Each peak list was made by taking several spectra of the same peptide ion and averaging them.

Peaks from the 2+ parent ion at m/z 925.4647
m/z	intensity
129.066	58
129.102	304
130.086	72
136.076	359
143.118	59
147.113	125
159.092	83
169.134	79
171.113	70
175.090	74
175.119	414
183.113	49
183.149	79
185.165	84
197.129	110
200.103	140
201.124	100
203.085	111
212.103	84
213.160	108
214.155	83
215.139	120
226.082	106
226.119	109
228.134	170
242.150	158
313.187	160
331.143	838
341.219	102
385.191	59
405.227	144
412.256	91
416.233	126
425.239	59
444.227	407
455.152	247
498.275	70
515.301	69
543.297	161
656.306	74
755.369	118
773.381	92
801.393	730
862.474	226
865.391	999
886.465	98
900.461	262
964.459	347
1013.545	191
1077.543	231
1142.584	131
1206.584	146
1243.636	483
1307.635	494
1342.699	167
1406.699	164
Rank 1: MAQLVTELVPTM(ox)DMVR
ID confidence: highly likely
PTMs: oxidation on M12 | Molecular formula: C78H136N20O25S3 | Monoisotopic mass: 1848.9148 Da | Explained intensity: 77% | Species: Escherichia coli | Stretches of unproven order: M1-A2, P10-D13, M14-V15
Ions assigned: 169.134 -> int VP-CO, 175.090 -> a(2)+, 175.119 -> y(1)+, 183.113 -> int VT-H2O, 185.165 -> int LV-CO, 197.129 -> int VP, 200.103 -> int AQ, 201.124 -> int VT, 203.085 -> b(2)+, 213.160 -> int LV, 214.155 -> int QL-CO, 242.150 -> int QL, 313.187 -> int AQL, 331.143 -> b(3)+, 341.219 -> int QLV, 405.227 -> y(3)+, 412.256 -> int AQLV, 416.233 -> a(4)+, 444.227 -> b(4)+, 515.301 -> a(5)+, 543.297 -> b(5)+, 755.369 -> b(7)-H2O+, 773.381 -> b(7)+, 801.393 -> y(7)-CH4SO+, 865.391 -> y(7)+, 886.465 -> b(8)+, 900.461 -> y(8)-CH4SO+, 964.459 -> y(8)+, 1013.545 -> y(9)-CH4SO+, 1077.543 -> y(9)+, 1142.584 -> y(10)-CH4SO+, 1206.584 -> y(10)+, 1243.636 -> y(11)-CH4SO+, 1307.635 -> y(11)+, 1342.699 -> y(12)-CH4SO+, 1406.699 -> y(12)+

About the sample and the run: Material from Escherichia coli was analysed. Which fragmentation method? HCD.